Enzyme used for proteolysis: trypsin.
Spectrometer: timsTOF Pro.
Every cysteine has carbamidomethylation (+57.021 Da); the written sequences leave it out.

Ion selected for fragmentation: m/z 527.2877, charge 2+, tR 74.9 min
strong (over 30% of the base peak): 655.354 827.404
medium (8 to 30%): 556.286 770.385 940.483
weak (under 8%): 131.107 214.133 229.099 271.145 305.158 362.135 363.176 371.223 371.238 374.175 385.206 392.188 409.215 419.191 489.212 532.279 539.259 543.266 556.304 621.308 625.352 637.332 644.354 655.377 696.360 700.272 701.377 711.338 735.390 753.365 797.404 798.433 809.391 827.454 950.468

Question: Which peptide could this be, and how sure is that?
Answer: LLGDVFSFR
Probability: 99%

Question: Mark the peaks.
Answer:
- y2-NH3, 305.16
- int. LGDV, 385.21
- y3-NH3, 392.19
- y3, 409.22
- int. GDVF, 419.19
- y4-NH3, 539.26
- y4, 556.29
- y5, 655.35
- y6-NH3, 753.37
- y6, 770.39
- y7-H2O, 809.39
- y7, 827.40
- y8, 940.48

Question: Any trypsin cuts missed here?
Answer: No missed cleavages.